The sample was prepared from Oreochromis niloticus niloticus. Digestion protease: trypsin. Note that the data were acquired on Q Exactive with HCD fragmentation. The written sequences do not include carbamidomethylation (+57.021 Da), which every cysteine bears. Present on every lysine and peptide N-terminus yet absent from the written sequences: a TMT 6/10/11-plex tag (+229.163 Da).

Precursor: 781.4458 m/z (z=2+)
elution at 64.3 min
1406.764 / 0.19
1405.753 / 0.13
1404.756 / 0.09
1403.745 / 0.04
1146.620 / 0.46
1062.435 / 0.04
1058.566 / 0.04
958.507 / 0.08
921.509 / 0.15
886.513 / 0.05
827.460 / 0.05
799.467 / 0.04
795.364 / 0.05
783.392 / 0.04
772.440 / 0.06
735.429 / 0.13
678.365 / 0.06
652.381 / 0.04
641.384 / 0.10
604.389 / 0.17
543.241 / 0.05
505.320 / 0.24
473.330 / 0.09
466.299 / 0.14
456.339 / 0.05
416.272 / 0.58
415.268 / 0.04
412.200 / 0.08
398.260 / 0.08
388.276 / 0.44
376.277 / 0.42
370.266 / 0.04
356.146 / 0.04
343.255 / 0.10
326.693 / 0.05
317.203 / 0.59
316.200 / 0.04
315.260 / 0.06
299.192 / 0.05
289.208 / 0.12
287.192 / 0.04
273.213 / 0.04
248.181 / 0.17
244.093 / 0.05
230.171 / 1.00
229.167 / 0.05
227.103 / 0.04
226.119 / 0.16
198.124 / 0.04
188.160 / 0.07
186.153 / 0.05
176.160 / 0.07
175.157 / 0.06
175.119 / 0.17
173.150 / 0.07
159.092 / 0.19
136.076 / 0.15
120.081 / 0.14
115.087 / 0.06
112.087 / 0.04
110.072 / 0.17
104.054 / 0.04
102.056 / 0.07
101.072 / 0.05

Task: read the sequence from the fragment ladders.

Precursor at m/z 781.4458 and 2+, hence neutral mass 1560.877 Da.

Series: y; read from: C-terminus; start: water plus a proton (19.018):
y1 376.277: +357.259 = K(+229.16)
y2 505.320: +129.043 = E
y3 604.389: +99.069 = V
y4 735.429: +131.040 = M
y5 921.509: +186.080 = W
y7 1146.620: +225.111 = a gap that may be P + Q (this step gives no order)
Subtracting the last y ion from MH+: 415.26 = a gap that may be S + V, after taking off the terminal +229.16 (this step gives no order)

The b ladder begins at 1.007 (a proton) and is read from the N-terminus:
b1 317.203: +316.196 = S with the terminal +229.16
b2 416.272: +99.069 = V
b4 641.384: +225.112 = a gap that may be P + Q (this step gives no order)
b5 827.460: +186.076 = W
b6 958.507: +131.047 = M
MH+ less water exceeds the last b ion by 585.37, corresponding to a stretch that the mass alone does not identify

These steps get as far as SV(225.112 Da)WMVEK, leaving the gaps open.

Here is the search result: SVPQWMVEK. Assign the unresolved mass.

225.112: PQ, 225.111 by calculation
Its calculated mass is 1560.874 Da, and the precursor gives 1560.877.

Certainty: 99%
Labelled peaks: imm(Q) 101.072 | imm(E) 102.056 | imm(M) 104.054 | imm(W) 159.092 | internal PQ-CO 198.124 | internal PQ 226.119 | whole tag 230.171 | a1 289.208 | b1 317.203 | y1 376.277 | a2 388.276 | b2-H2O 398.260 | internal PQW 412.200 | b2 416.272 | y2 505.320 | internal PQWM 543.241 | y3 604.389 | b4 641.384 | y4 735.429 | p-H2O++ 772.440 | a5 799.467 | b5 827.460 | y5 921.509 | b6 958.507 | y7 1146.620